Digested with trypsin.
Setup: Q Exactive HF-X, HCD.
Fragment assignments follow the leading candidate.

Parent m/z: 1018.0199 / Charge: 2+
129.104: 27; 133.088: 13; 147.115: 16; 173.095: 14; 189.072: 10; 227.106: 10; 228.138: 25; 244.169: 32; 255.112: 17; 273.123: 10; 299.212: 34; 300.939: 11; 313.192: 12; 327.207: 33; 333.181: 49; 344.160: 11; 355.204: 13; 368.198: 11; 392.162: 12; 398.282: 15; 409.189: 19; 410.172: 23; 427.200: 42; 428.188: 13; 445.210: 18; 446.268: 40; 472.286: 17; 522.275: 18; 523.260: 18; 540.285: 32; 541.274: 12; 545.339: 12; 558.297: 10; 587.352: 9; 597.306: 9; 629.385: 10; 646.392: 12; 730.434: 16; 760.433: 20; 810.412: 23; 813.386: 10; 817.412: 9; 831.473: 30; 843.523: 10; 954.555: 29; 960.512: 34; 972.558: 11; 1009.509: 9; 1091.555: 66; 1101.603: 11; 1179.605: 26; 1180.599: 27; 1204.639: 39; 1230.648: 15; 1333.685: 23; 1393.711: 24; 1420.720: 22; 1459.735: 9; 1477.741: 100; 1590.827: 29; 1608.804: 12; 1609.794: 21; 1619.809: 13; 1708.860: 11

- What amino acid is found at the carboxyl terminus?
  Lysine, written K.

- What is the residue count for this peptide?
  Its length is 20 residues.

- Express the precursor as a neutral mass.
  It comes to 2034.025 Da, via (m/z − 1.00728) × 2.

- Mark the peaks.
  129.104 y1-H2O, 147.115 y1, 173.095 b2, 255.112 int NGT-H2O, 273.123 int NGT, 333.181 y3, 344.160 b4, 427.200 b5-H2O, 428.188 b5-NH3, 445.210 b5, 446.268 y4, 540.285 b6-H2O, 541.274 b6-NH3, 545.339 y5, 558.297 b6, 597.306 b7-H2O, 646.392 y6, 760.433 y7, 813.386 b9-H2O, 831.473 y8, 960.512 y9, 1009.509 precursor-NH3²⁺, 1091.555 y10, 1204.639 y11, 1333.685 y12, 1420.720 y13, 1459.735 y14-H2O, 1477.741 y14, 1590.827 y15

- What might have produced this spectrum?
  TANGTIGSEIMEANTVIGEK (confidence 99%)